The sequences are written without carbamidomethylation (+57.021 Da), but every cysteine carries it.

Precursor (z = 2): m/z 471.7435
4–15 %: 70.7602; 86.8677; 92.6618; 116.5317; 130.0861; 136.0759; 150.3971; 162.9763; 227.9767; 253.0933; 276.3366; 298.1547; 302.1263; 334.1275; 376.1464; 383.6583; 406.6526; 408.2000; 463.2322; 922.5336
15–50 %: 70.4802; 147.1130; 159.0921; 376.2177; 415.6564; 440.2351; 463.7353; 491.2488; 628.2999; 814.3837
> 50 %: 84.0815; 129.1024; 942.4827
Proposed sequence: KWHDAGTK, 99%
Modified residues: none | Monoisotopic mass: 941.4719 Da | Backbone bonds with an ion: 5 of 7 | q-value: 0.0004 | Measured neutral mass: 941.472 Da | Order not shown by the fragments: A5-T7
Marked peaks:
immonium K-NH3 84.0815
y1-H2O 129.1024
y1-NH3 130.0861
y1 147.1130
immonium W 159.0921
b2-NH3 298.1547
y4 376.2177
precursor-NH3 2+ 463.2322
y5 491.2488
y6 628.2999
y7 814.3837
precursor 942.4827

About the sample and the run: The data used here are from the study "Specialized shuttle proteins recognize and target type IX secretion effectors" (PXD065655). Source species: Flavobacterium johnsoniae. The sample: strain: CJ1827 (streptomycin-resistant derivative of ATCC 17061); material: cell lysate; medium: Casitone Yeast Extract (CYE); extract: anti-GFP co-immunoprecipitation after DSSO cross-linking. The protein sample was treated with trypsin for digestion. The mass spectrometer was Q Exactive Plus. Note that fragments of known charge are reported as if singly charged.